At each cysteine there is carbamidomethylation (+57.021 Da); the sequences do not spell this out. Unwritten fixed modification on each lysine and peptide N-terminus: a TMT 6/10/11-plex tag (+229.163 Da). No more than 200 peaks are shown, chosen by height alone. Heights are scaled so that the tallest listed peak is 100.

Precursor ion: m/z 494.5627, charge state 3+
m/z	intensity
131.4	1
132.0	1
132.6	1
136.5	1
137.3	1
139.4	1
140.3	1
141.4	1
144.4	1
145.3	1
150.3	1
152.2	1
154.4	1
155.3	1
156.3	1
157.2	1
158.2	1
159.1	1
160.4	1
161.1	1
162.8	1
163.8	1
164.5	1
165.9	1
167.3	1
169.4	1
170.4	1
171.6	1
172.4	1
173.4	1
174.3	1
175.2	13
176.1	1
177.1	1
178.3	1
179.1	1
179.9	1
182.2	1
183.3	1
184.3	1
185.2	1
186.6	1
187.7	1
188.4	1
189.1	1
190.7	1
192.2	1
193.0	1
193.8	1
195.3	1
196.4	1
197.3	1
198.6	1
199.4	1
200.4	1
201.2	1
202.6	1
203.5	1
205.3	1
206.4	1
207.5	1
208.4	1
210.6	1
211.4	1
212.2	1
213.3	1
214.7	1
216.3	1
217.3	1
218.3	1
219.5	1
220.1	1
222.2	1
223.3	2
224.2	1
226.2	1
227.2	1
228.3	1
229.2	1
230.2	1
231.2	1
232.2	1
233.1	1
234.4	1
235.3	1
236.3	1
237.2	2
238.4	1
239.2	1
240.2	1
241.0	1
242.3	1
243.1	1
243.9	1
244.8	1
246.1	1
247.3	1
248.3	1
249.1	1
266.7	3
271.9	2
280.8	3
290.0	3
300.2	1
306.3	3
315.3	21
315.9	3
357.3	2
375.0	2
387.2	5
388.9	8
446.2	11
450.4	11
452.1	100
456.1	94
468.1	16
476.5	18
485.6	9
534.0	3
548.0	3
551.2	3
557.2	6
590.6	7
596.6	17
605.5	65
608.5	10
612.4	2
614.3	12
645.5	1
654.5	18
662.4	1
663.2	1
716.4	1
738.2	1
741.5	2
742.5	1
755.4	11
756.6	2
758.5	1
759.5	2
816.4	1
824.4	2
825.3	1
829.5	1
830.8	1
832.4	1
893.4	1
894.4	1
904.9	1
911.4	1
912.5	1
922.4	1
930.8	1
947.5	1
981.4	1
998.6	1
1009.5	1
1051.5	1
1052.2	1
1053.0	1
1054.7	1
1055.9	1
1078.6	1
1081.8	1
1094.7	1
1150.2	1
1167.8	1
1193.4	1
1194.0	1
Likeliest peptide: RSSS(+79.97)FGNFDR
Posterior probability: 70%
Alternative assignments: RSS(+79.97)SFGNFDR (25%); RS(+79.97)SSFGNFDR (5%)
The peaks do not settle the modification site.
Protein's organism: Homo sapiens | Precursor neutral mass: 1480.666 Da
Matched peaks (best match): 175.2 is y1, 290.0 is y2, 551.2 is y4, 608.5 is y5, 755.4 is y6, 280.8 is b3^2, 596.6 is b8^2, 654.5 is b9^2, 315.3 is b4-98^2, 388.9 is b5-98^2, 548.0 is b8-98^2, 605.5 is b9-98^2, 456.1 is y8-98^2 or b2-17

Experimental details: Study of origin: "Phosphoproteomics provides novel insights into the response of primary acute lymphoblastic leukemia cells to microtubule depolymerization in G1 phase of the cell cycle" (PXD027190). Material from Homo sapiens was analysed. The sample: strain: ALL-5 primary acute lymphoblastic leukemia cells; material: cells (G1 phase, elutriated); health: acute lymphoblastic leukemia; medium: Iscove's Modified Dulbecco's Medium with supplements; extract: phosphopeptide enriched (TiO2 and Fe-NTA). Enzyme: trypsin. These spectra were measured on Orbitrap Fusion Lumos. Expect fragment mass errors of up to 0.5 m/z.